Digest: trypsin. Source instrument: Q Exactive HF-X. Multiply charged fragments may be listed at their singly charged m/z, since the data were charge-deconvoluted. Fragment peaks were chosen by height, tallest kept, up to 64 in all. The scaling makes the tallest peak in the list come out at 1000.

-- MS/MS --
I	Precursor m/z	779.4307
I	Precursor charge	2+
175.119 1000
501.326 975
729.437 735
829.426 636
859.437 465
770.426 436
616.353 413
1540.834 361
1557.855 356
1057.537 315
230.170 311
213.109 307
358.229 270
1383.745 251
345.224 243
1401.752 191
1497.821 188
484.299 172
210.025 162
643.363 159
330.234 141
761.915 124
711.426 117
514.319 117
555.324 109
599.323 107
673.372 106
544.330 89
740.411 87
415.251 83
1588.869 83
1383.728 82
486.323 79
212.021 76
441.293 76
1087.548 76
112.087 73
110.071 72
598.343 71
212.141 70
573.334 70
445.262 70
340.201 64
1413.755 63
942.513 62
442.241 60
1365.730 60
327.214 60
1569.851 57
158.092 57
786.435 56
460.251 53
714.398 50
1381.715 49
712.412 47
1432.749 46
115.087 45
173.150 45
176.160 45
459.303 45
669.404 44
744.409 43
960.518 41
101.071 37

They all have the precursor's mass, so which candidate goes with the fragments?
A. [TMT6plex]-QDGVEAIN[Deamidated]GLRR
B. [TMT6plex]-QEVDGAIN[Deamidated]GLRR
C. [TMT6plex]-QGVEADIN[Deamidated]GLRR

C, i.e. [TMT6plex]-QGVEADIN[Deamidated]GLRR.

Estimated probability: 0.99
Fragment annotation: 175.119 y1+ | 501.326 y4+ | 616.353 y5+ | 729.437 y6+ | 358.229 b1+ | 415.251 b2+ | 514.319 b3+ | 643.363 b4+ | 714.398 b5+ | 829.426 b6+ | 942.513 b7+ | 1057.537 b8+ | 1383.745 b11+ | 158.092 y1-NH3+ | 484.299 y4-NH3+ | 599.323 y5-NH3+ | 712.412 y6-NH3+ | 1365.730 b11-H2O+ | 330.234 a1+ | 486.323 a3+ | 770.426 p-H2O++ | 1557.855 p+ | 327.214 internal-GLR | 442.241 internal-N[Deamidated]GLR | 101.071 imm. Q | 112.087 imm. R-NH3 | 230.170 intact tag